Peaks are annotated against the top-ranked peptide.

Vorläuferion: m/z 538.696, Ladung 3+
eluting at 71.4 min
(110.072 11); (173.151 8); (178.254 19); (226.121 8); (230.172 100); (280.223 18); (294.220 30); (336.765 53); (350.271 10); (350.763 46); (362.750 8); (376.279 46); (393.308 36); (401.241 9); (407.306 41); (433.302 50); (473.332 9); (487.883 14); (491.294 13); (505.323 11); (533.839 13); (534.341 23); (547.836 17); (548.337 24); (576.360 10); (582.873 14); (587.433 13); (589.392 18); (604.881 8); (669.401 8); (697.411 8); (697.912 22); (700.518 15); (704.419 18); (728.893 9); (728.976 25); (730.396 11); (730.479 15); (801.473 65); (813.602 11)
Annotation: y1 (376.279) | y2 (505.323) | y3 (576.360) | y5 (704.419) | y6 (801.473) | y6^2+ (401.241) | b1 (587.433) | b1^2+ (294.220) | b2 (700.518) | b2^2+ (350.763) | b3 (813.602) | b3^2+ (407.306) | internal PGA (226.121) | tag ion (230.172)
Peptide: [TMT6plex]-K[TMT6plex]IIPGAAEK[TMT6plex] (0.99)
Mods: a TMT 6/10/11-plex tag on the N-terminus, a TMT 6/10/11-plex tag on K1 and a TMT 6/10/11-plex tag on K9 | Elemental formula: C66[13C]12H135N14[15N]3O18 | Protein: Extracellular solute-binding protein family 5 (Dhaf_3016, B8FZX8) | Observed mass: 1613.066 Da | Order not shown by the fragments: G5-A6

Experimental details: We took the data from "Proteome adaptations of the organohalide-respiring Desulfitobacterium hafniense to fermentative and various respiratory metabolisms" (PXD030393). Species: Desulfitobacterium hafniense DCB-2. The enzyme used for digestion was trypsin. Data were collected with HCD fragmentation on Orbitrap Fusion Lumos.